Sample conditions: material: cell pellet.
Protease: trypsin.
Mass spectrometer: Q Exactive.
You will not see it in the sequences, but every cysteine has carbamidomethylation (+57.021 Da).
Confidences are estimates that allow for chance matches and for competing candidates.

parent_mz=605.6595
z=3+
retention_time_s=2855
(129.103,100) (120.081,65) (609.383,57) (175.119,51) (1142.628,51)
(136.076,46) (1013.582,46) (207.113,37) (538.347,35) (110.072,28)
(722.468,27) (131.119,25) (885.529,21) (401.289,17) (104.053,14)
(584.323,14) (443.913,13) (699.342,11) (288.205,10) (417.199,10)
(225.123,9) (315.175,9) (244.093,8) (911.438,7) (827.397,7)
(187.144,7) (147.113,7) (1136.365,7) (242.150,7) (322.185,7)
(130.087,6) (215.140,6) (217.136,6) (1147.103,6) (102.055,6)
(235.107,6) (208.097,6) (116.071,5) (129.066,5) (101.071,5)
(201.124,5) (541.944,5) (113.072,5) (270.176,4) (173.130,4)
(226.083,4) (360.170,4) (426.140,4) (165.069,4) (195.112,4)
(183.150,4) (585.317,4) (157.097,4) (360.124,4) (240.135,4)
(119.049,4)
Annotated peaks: 101.071 [immonium Q], 102.055 [immonium E], 104.053 [immonium M], 110.072 [immonium H], 136.076 [immonium Y], 175.119 [y1], 225.123 [b2-NH3], 242.150 [b2], 244.093 [internal QD], 288.205 [y2], 322.185 [internal LAH], 401.289 [y3], 538.347 [y4], 609.383 [y5], 722.468 [y6], 885.529 [y7], 1013.582 [y8], 1142.628 [y9]
Best candidate: IQDGMKEQYLAHIIR [99%]
Mods: none
Molecular formula: C80H131N23O23S
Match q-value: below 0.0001
Observed mass: 1813.957 Da
Residues the ladder does not order: I1-Q2, D3-K6